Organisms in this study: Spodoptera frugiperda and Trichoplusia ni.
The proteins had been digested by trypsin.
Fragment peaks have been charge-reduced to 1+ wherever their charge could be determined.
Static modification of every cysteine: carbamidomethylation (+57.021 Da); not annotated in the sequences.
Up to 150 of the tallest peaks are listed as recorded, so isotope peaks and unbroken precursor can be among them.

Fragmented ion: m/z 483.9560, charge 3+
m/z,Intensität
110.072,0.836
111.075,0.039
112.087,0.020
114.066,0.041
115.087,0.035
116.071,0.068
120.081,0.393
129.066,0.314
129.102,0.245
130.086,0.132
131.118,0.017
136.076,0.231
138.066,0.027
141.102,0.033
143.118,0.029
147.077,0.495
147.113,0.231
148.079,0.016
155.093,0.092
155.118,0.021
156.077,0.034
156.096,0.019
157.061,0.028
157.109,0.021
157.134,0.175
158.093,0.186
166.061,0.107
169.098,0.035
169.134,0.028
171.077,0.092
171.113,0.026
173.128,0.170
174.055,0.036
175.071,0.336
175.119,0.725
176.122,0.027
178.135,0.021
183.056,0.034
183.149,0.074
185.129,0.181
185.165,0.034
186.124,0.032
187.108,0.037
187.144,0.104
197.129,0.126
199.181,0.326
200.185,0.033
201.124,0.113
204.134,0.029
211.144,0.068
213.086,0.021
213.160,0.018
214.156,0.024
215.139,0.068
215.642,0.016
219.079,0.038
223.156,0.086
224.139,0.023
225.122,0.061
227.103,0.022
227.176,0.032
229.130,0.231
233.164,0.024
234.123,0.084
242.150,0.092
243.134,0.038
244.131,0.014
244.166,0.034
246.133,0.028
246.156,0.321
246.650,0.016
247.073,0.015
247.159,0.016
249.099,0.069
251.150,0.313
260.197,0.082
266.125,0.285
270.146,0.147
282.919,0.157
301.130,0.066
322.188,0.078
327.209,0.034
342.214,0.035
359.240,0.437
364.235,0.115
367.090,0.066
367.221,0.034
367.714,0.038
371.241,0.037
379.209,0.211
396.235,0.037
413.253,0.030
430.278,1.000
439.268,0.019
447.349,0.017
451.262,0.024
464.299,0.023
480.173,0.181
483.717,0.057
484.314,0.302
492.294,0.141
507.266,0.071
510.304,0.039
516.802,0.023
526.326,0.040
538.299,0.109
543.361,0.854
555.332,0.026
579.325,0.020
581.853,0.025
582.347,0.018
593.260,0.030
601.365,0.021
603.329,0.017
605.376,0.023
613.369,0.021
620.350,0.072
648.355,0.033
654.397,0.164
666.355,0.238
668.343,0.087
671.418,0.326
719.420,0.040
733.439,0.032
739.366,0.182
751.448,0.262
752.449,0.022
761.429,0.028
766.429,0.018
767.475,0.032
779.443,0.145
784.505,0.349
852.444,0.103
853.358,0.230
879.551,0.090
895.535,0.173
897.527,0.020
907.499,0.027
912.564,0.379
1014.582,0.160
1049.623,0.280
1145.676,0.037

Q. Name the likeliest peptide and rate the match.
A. SSLLHQLQLAIAR
Match confidence: secure, 99%

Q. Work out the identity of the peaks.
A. 110.07 imm. H; 111.08 imm. H iso1; 112.09 imm. R-NH3; 147.08 a2; 148.08 a2 iso1; 157.06 b2-H2O; 157.11 y1-H2O; 157.13 int(LA-CO); 158.09 y1-NH3; 173.13 int(SL-CO); 175.07 b2; 175.12 y1; 176.12 y1 iso1; 185.13 int(LA); 199.18 int(LL-CO); 200.19 int(LL-CO) iso1; 201.12 int(SL); 214.16 int(QL-CO); 223.16 int(LH-CO); 227.18 int(LL); 229.13 y2-NH3; 242.15 int(QL); 246.16 y2; 247.16 y2 iso1; 251.15 int(LH); 266.13 int(HQ); 270.15 b3-H2O; 342.21 y3-NH3; 359.24 y3; 364.24 int(LLH); 379.21 int(LHQ); 413.25 y4-NH3; 430.28 y4; 492.29 int(LLHQ); 507.27 int(HQLQ); 510.30 a5; 516.80 y9-NH3^2; 538.30 b5; 543.36 y5; 581.85 y10^2; 654.40 y6-NH3; 666.36 b6; 671.42 y6; 751.45 a7; 752.45 a7 iso1; 761.43 b7-H2O; 767.48 y7-NH3; 779.44 b7; 784.51 y7; 895.54 y8-NH3; 907.50 b8; 912.56 y8; 1049.62 y9; 1145.68 y10-NH3

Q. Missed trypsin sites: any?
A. None present.